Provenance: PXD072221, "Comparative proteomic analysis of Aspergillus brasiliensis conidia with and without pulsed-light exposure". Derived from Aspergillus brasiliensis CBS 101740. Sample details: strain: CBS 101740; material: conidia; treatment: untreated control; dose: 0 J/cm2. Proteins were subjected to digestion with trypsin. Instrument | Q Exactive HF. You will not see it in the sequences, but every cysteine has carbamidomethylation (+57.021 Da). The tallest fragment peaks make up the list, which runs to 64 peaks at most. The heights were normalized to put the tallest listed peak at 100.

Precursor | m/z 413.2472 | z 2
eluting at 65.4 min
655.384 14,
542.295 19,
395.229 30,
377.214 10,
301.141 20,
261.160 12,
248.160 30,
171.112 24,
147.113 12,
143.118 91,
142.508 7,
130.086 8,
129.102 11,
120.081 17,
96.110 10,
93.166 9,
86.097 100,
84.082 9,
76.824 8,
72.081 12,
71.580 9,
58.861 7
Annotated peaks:
84.082 Imm-K-NH3
86.097 Imm-L/I
120.081 Imm-F
129.102 y(1)-H2O
130.086 y(1)-NH3
143.118 a(2)
147.113 y(1)
171.112 b(2)
248.160 y(2)
261.160 int. LF
377.214 y(3)-H2O
395.229 y(3)
542.295 y(4)
655.384 y(5)
Peptide: GLLFFTK
Probability correct: 0.99
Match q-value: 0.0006; Measured neutral mass: 824.480 Da; Stretches of unproven order: G1-L2